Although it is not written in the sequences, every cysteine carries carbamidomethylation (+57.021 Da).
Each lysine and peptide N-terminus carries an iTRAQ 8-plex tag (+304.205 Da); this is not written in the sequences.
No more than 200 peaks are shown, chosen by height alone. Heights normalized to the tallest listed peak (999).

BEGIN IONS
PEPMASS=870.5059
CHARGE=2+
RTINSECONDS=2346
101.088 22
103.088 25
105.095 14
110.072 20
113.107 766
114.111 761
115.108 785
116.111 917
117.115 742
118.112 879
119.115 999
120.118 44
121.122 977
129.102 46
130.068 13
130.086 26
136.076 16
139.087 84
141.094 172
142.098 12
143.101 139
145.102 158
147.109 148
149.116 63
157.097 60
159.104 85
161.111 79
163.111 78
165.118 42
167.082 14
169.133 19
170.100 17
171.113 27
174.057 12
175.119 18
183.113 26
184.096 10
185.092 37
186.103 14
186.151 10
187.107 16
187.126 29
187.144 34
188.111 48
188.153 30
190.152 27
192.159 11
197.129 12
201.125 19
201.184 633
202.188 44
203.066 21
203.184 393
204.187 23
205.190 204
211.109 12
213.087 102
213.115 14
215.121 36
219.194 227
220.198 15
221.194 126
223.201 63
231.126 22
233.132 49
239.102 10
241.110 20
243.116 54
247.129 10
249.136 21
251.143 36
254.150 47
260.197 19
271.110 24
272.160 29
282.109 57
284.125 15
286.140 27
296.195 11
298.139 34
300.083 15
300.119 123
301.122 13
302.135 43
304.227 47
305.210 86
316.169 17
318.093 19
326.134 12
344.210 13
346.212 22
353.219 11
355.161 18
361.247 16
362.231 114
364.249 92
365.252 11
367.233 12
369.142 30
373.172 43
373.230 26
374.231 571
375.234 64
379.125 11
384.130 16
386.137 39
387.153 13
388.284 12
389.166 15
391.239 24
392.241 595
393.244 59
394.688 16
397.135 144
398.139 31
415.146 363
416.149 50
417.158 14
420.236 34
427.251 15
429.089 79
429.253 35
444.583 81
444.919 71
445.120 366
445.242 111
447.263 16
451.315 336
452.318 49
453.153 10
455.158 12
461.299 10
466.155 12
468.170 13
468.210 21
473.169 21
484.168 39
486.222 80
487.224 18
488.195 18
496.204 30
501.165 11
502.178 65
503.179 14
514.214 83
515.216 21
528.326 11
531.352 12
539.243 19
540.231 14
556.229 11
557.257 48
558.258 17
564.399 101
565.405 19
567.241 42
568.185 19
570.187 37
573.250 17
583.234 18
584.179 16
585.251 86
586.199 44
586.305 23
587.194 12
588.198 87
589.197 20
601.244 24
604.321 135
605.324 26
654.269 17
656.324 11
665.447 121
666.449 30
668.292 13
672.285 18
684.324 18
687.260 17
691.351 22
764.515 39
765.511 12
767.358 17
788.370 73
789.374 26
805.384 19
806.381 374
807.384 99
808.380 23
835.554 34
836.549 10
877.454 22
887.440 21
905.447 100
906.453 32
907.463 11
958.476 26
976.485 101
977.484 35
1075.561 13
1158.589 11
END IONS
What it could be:
1. SPDSDVAVTLK (confidence 0.99)
Mods: only the fixed ones; Calculated monoisotopic mass: 1738.9926 Da; Precursor error: +2.6 ppm; Explained intensity: 60%; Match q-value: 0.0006; Precursor neutral mass: 1738.997 Da
Peak assignments: y1 = 451.315, y2 = 564.399, y3 = 665.447, y4 = 764.515, y5 = 835.554, b1 = 392.241, b3 = 604.321, b4 = 691.351, b5 = 806.381, b6 = 905.447, b7 = 976.485, b8 = 1075.561, b5-H2O = 788.370, b6-H2O = 887.440, b7-H2O = 958.476, b9-H2O = 1158.589, a1 = 364.249, a2 = 461.299, a6 = 877.454, internal AVT-H2O = 254.150, internal AVT = 272.160, internal PDS-H2O = 282.109, internal SDV-H2O = 284.125, internal DVA = 286.140, internal DSD-H2O = 300.083, internal PDS = 300.119, internal SDV = 302.135, internal DSD = 318.093, internal SDVA = 373.172, internal PDSD = 415.146, internal DSDV = 417.158, internal PDSDV = 514.214, internal PDSDVA = 585.251, whole tag = 305.210, tag reporter = 113.107, tag reporter = 114.111, tag reporter = 115.108, tag reporter = 116.111, tag reporter = 117.115, tag reporter = 118.112, tag reporter = 119.115, tag reporter = 120.118, tag reporter = 121.122, internal PDS isotope = 301.122, a1 isotope = 365.252, b1 isotope = 393.244, internal PDSD isotope = 416.149, y1 isotope = 452.318, internal PDSDV isotope = 515.216, y2 isotope = 565.405, b3 isotope = 605.324, y3 isotope = 666.449, y4 isotope = 765.511, b5-H2O isotope = 789.374, b5 isotope = 807.384, b5 2nd isotope = 808.380, y5 isotope = 836.549, b6 isotope = 906.453, b6 2nd isotope = 907.463, b7 isotope = 977.484

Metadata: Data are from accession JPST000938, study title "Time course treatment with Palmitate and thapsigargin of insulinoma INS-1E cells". The sample originates from Rattus rattus. Sample conditions: material: INS-1E insulinoma cells; strain: INS-1E. The proteins underwent trypsin digestion. The mass spectrometer used was LTQ Orbitrap Velos, with HCD as the fragmentation method.